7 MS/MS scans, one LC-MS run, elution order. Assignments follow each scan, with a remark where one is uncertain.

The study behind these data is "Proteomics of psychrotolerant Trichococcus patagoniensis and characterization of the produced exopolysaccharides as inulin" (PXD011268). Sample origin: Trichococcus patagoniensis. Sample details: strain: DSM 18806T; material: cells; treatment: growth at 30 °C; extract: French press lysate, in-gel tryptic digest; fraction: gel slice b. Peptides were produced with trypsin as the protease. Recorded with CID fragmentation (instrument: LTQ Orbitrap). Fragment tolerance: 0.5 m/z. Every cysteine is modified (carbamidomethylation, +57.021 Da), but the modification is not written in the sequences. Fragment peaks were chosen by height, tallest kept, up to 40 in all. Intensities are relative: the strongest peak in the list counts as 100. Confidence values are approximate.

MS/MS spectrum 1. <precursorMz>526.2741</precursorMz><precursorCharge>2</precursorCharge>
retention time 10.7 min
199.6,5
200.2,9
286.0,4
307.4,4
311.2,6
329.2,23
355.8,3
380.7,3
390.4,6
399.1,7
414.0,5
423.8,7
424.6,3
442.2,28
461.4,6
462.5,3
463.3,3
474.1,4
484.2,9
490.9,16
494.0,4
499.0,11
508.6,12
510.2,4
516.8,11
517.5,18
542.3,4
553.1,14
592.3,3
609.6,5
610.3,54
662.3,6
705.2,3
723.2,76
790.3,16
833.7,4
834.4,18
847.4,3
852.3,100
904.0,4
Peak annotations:
* 200.2 = b2
* 311.2 = b3-H2O
* 329.2 = b3
* 442.2 = b4
* 490.9 = y9++
* 499.0 = b5
* 517.5 = parent-H2O++
* 553.1 = y5
* 592.3 = y6-H2O
* 610.3 = y6
* 662.3 = b6
* 705.2 = y7-H2O
* 723.2 = y7
* 790.3 = b7
* 834.4 = y8-H2O
* 847.4 = b8
* 852.3 = y8
Shortlist:
* AKELGYKGGE (prob. 99%)

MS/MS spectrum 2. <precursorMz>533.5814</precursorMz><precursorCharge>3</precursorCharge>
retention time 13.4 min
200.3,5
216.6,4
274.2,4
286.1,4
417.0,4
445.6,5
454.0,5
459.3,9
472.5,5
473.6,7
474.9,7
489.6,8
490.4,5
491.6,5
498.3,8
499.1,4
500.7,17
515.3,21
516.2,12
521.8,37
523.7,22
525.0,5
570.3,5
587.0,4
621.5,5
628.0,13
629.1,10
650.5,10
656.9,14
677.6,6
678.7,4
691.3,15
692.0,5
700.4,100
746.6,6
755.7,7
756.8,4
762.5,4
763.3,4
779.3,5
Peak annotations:
* 200.3 = b2
* 459.3 = a5
* 570.3 = b6-H2O
* 621.5 = y10++
* 656.9 = y11++
* 691.3 = y12-H2O++
* 700.4 = y12++
Shortlist:
* AQSAETTSEFDREK (prob. 90%)

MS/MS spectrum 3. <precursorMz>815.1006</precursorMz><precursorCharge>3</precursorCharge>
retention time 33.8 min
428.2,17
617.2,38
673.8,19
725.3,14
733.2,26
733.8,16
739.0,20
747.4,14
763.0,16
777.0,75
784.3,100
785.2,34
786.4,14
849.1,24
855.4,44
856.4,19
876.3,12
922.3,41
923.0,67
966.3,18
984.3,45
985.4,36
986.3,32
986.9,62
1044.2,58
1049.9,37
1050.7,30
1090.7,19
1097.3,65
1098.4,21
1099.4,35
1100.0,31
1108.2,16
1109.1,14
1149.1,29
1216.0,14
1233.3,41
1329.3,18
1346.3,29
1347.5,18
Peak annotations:
* 428.2 = y8++
* 617.2 = b10++
* 673.8 = b11++
* 739.0 = y19+++
* 747.4 = b6
* 784.3 = y7
* 785.2 = y7 isotope
* 849.1 = y15++
* 855.4 = y8
* 856.4 = y8 isotope
* 876.3 = b7
* 923.0 = y16++
* 966.3 = y9-H2O
* 984.3 = y9
* 986.9 = y17++
* 1044.2 = y18++
* 1049.9 = b18++
* 1090.7 = b19-H2O++ or b19-NH3++
* 1097.3 = y10
* 1098.4 = y10 isotope
* 1099.4 = b19++
* 1108.2 = y19++
* 1149.1 = b20++
* 1233.3 = b10
* 1329.3 = b11-NH3
* 1346.3 = b11
Shortlist:
* DIQDKFENNEIIEAPVKDVVK (prob. 99%)

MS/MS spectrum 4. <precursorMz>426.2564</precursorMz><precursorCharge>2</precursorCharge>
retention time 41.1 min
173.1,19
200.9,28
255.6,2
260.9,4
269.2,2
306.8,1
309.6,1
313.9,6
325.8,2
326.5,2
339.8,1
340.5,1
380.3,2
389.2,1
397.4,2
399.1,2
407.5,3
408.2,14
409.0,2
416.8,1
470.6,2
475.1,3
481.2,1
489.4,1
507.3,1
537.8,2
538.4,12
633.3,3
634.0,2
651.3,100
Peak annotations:
* 173.1 = a2
* 200.9 = b2
* 538.4 = y4
* 633.3 = y5-H2O
* 651.3 = y5
Shortlist:
* TVLPFFK (prob. 70%)
* none of these (prob. 30%)

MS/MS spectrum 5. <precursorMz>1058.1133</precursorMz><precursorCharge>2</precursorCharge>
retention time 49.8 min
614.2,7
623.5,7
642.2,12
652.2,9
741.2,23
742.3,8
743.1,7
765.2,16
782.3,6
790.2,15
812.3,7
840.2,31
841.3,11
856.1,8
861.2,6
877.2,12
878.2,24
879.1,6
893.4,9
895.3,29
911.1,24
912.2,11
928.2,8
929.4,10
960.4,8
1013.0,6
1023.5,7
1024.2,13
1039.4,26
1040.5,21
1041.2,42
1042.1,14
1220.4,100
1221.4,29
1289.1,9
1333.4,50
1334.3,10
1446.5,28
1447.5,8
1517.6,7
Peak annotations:
* 652.2 = b7-NH3
* 765.2 = b8-NH3
* 782.3 = b8
* 790.2 = y8
* 877.2 = b9-H2O
* 878.2 = b9-NH3
* 879.1 = b9-NH3 isotope
* 895.3 = b9
* 960.4 = y10
* 1041.2 = b10-NH3
* 1042.1 = b10-NH3 isotope
* 1220.4 = y12
* 1221.4 = y12 isotope
* 1333.4 = y13
* 1334.3 = y13 isotope
* 1446.5 = y14
* 1447.5 = y14 isotope
* 1517.6 = y15
Shortlist:
* IGQANNALLYPGLGFGIVVAK (prob. 90%)

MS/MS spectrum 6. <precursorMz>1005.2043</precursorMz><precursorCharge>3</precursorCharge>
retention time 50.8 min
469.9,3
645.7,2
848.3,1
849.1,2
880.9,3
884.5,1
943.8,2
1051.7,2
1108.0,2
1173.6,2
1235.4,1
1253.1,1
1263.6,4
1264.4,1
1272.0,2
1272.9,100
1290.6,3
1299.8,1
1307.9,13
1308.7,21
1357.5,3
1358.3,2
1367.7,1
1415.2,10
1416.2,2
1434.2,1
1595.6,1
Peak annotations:
* 469.9 = b5
* 880.9 = y16++
* 943.8 = y26+++
* 1108.0 = y20++
* 1263.6 = y23-H2O++
* 1272.0 = b24++
* 1272.9 = y23++
* 1290.6 = y12
* 1308.7 = y24++
* 1357.5 = y25++
* 1415.2 = y26++
* 1595.6 = b15
Shortlist:
* LADVAPTMLDLLNVEKPAEM[Oxidation]TGESLIVK (prob. 90%)

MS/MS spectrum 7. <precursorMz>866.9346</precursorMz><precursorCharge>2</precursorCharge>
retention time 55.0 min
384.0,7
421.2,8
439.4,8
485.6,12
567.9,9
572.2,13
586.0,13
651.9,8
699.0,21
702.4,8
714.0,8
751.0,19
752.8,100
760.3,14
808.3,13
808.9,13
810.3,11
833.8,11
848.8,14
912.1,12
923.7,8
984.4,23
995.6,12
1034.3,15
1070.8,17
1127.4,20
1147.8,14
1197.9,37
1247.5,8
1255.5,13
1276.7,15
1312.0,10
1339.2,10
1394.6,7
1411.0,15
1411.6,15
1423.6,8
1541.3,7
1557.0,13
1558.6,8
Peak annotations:
* 421.2 = y3
* 586.0 = b5
* 752.8 = y12++
* 1034.3 = y8
* 1127.4 = b9
* 1147.8 = y9
* 1276.7 = y10
* 1394.6 = b12-NH3
* 1411.6 = b12
* 1558.6 = b13
Shortlist:
* DLPMEINQWANVFR (prob. 99%)